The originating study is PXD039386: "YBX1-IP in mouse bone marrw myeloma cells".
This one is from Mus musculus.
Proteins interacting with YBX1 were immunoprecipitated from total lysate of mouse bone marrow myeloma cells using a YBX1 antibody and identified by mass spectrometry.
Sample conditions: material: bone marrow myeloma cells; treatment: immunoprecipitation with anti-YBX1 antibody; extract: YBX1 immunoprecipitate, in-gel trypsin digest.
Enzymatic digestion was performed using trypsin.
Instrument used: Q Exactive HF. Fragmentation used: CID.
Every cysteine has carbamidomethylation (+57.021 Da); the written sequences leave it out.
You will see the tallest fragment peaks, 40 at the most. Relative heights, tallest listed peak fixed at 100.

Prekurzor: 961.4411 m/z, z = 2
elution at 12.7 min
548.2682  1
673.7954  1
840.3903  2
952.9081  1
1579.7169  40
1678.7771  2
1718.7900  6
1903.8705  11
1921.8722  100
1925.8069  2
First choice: ENVPPGPEACSVHQEGSK, 0.60
Neutral mass: 1920.868 Da
Fragment matches: 548.2682 y5; 952.9081 precursor-NH3++; 1579.7169 y15; 1678.7771 y16; 1921.8722 precursor